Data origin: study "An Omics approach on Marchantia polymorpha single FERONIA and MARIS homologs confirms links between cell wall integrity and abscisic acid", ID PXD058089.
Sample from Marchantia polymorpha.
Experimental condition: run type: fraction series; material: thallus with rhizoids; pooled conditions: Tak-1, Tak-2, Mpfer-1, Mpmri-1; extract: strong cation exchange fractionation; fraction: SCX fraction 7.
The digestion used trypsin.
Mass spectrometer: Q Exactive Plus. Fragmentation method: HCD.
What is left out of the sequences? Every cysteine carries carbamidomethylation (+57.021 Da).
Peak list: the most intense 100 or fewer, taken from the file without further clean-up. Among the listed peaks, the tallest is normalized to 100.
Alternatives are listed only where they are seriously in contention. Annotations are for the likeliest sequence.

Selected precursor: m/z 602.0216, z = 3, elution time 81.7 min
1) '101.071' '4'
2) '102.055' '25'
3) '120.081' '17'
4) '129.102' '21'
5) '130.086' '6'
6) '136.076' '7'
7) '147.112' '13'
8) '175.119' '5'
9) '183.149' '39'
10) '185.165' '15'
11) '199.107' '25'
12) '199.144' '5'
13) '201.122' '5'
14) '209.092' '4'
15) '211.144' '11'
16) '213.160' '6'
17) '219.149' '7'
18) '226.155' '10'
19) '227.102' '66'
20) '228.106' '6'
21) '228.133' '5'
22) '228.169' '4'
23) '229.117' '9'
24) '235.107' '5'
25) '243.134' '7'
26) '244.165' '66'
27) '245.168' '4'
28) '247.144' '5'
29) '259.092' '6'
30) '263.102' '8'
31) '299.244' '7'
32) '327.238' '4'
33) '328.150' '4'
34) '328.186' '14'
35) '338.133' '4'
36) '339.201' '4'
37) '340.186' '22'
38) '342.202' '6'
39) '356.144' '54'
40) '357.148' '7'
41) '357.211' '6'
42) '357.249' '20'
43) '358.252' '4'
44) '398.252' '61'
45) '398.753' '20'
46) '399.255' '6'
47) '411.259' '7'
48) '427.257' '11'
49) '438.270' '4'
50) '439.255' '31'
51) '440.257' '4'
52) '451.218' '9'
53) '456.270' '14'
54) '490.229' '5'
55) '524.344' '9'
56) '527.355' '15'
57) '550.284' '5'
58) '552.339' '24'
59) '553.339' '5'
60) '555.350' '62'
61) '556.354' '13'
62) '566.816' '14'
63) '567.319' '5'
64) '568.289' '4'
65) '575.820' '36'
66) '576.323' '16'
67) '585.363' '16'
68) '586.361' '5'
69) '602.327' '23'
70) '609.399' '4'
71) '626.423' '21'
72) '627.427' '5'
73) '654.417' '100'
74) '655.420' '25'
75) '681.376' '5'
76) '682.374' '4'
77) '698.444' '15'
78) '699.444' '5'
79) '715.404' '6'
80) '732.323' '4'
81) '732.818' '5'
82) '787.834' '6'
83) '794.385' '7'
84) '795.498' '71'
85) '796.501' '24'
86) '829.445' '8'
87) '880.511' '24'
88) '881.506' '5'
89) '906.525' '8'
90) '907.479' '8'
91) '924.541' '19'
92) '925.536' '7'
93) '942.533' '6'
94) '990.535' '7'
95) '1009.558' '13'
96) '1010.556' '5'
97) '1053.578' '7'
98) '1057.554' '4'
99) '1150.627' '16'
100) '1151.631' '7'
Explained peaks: y1 147.112; y2 244.165; y3 357.249; y5 585.363; y6 698.444; y7 795.498; y7 2+ 398.252; y8 924.541; y9 1053.578; y10 1150.627; y10 2+ 575.820; b2 228.169; b3 357.211; b5 555.350; b6 654.417; b8 880.511; b9 1009.558; y1-H2O 129.102; y1-NH3 130.086; y2-H2O 226.155; y8-H2O 906.525; y10-H2O 2+ 566.816; b2-NH3 211.144; b3-H2O 339.201; b3-NH3 340.186; b4-H2O 438.270; b4-NH3 439.255; b13-H2O 2+ 715.404; a5 527.355; a6 626.423; int(VL-CO) 185.165; int(PE-CO) 199.107; int(VV) 199.144; int(VE-CO) 201.122; int(PE-H2O) 209.092; int(VL) 213.160; int(PE) 227.102; int(VE) 229.117; int(LE) 243.134; int(EE) 259.092; int(VEV) 328.186; int(PEE-H2O) 338.133; int(LEV) 342.202; int(PEE) 356.144; int(VEVV) 427.257; int(PLEVL) 552.339; immonium E 102.055; int(PE) isotope 228.106; y2 isotope 245.168; int(PEE) isotope 357.148; y3 isotope 358.252; y7 2+ isotope 398.753; y7 2+ 2nd isotope 399.255; b4-NH3 isotope 440.257; int(PLEVL) isotope 553.339; b5 isotope 556.354; y10-H2O 2+ isotope 567.319; y10 2+ isotope 576.323; y5 isotope 586.361; a6 isotope 627.427; b6 isotope 655.420; y6 isotope 699.444; y7 isotope 796.501; b9 isotope 1010.556; y10 isotope 1151.631
Call: KVEVVVPEEPLEVLPK (prob. 0.99)
Chemical formula: C84H142N18O25
Calculated monoisotopic mass: 1803.0394 Da
Mass error: +2.0 ppm
Intensity explained: 81%
Source protein: W2 domain-containing protein (AXG93_685s1060, A0A176WF14)
Position in protein: 414-429
Species: Marchantia polymorpha
Neutral mass: 1803.043 Da
Order taken from the database: K1-V2, E12-V13
Another precursor seems to contribute: FDLNIGQLER (2+), giving y1 175.119; b2 263.102; b4 490.229; y5 602.327; y8 942.533; y9 1057.554